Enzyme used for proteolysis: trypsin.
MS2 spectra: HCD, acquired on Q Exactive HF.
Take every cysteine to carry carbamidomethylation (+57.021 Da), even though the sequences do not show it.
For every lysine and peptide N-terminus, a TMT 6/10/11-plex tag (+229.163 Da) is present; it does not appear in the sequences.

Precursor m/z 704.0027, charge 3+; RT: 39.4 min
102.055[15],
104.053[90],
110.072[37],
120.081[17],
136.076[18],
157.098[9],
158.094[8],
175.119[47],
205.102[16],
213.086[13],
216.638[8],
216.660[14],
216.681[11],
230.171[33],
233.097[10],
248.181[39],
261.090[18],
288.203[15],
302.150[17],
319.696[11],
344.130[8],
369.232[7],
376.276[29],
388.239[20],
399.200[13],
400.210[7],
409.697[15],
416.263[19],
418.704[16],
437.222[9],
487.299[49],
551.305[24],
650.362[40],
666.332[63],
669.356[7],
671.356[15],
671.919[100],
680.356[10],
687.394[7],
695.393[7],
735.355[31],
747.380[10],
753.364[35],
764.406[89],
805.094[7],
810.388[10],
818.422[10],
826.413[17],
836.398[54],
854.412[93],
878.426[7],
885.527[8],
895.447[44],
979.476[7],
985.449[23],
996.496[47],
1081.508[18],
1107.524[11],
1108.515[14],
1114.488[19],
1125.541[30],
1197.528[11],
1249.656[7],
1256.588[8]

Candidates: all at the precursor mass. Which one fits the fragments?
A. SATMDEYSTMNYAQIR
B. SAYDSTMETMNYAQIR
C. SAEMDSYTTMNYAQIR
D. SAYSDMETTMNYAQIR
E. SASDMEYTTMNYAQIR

Answer: B (SAYDSTMETMNYAQIR).

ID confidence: 99%
Fragment matches: 102.055 [Imm-E] | 104.053 [Imm-M] | 136.076 [Imm-Y] | 158.094 [y1-NH3] | 175.119 [y1] | 205.102 [int. TM-CO] | 230.171 [tag ion] | 233.097 [int. TM] | 261.090 [int. ME] | 288.203 [y2] | 388.239 [b2] | 416.263 [y3] | 487.299 [y4] | 551.305 [b3] | 650.362 [y5] | 666.332 [b4] | 735.355 [b5-H2O] | 747.380 [y6-NH3] | 753.364 [b5] | 764.406 [y6] | 826.413 [a6] | 836.398 [b6-H2O] | 854.412 [b6] | 878.426 [y7-NH3] | 895.447 [y7] | 979.476 [y8-NH3] | 985.449 [b7] | 996.496 [y8] | 1107.524 [y9-H2O] | 1108.515 [y9-NH3] | 1114.488 [b8] | 1125.541 [y9] | 1197.528 [b9-H2O] | 1256.588 [y10]